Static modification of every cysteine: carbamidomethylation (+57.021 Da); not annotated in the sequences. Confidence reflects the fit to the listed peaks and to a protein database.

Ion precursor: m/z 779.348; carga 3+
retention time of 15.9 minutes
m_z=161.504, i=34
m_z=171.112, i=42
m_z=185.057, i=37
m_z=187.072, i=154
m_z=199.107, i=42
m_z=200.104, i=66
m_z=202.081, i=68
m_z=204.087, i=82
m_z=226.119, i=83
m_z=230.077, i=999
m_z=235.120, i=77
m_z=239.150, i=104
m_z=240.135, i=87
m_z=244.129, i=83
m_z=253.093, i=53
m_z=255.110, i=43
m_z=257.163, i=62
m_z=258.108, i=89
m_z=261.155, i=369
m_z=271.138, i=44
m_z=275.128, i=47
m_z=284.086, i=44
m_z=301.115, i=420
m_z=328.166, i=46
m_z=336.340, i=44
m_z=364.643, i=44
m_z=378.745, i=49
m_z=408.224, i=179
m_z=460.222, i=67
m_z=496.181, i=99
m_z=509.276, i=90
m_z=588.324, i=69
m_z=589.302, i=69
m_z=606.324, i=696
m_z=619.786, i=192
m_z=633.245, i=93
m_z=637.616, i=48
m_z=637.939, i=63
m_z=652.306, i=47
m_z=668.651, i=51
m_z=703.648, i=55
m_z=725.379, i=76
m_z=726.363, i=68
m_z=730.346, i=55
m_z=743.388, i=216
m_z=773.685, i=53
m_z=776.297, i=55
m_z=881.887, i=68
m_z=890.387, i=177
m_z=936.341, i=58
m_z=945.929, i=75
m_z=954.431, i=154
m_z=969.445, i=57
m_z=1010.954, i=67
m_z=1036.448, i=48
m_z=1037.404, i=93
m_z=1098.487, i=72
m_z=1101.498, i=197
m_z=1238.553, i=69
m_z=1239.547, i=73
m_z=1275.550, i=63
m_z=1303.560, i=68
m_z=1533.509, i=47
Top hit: (+43.01)-DAAQKTDTSHHDQDHPTFNK (99%)
Chemical formula: C96H142N32O37
Explained intensity: 72%
Backbone bonds with an ion: 11 of 19
From protein: Alpha-1-antitrypsin (SERPINA1, P01009)
Residues: 30-49
Order not fixed by the main ion series: D1-A2, T6-H10, D12-D14, N19-K20
Marked peaks:
171.11	PT-28 internal
199.11	PT internal
200.10	AQ internal
202.08	a2
230.08	b2
235.12	HP internal
244.13	y2-17
253.09	HD internal
257.16	QK internal
261.16	y2
271.14	AAQ internal
275.13	HH internal
301.12	b3
408.22	y3
460.22	PTFN internal
496.18	HDQD internal
509.28	y4
589.30	y5-17
606.32	y5
619.79	y10^2+
725.38	y6-18
726.36	y6-17
743.39	y6
881.89	y15-17^2+
890.39	y15^2+
945.93	y16-17^2+
954.43	y16^2+
969.45	y8-17
1098.49	b10
1101.50	y9
1238.55	y10
1239.55	y10 13C

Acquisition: Sample species: Homo sapiens. Acquired with HCD fragmentation.